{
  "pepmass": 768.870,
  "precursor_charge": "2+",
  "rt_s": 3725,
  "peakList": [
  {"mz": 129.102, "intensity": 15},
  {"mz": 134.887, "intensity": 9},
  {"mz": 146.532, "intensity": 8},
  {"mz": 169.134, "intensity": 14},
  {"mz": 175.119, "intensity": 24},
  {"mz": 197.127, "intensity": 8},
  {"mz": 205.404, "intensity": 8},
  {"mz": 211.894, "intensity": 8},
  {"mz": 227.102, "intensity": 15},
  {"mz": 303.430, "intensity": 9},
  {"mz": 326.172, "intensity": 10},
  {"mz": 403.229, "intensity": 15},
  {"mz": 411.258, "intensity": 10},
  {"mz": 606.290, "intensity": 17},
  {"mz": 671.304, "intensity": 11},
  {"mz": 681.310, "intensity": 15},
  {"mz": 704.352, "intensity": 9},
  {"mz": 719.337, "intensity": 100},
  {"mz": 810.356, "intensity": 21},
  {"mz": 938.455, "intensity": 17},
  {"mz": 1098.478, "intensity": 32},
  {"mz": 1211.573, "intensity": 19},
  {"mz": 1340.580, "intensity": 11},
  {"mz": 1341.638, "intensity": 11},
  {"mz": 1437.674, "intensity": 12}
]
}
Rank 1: VPELC(cam)KEYDIDR (prob. 99%)
Formula: C66H105N17O23S | Explained intensity: 75% | Bonds covered: 9 of 11 | Source protein: NAD-disulfide oxidoreductase (BATR1942_13880, A0ABM5M0M1) | Taxon: Bacillus atrophaeus | Stretches of unproven order: Y8-D9, I10-D11
Peak annotations: {"a2": 169.134, "y1": 175.119, "b2": 197.127, "internal PE": 227.102, "b3": 326.172, "y3": 403.229, "y9²⁺": 606.290, "y5": 681.310, "y11²⁺": 719.337, "y6": 810.356, "y7": 938.455, "y8": 1098.478, "y9": 1211.573, "y11": 1437.674}

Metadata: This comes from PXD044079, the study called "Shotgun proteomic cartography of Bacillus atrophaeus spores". The material is from Bacillus atrophaeus ATCC 9372. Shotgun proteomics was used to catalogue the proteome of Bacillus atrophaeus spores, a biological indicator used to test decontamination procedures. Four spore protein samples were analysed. Peptides were generated by digestion with trypsin. Mass spectrometer used: Q Exactive HF.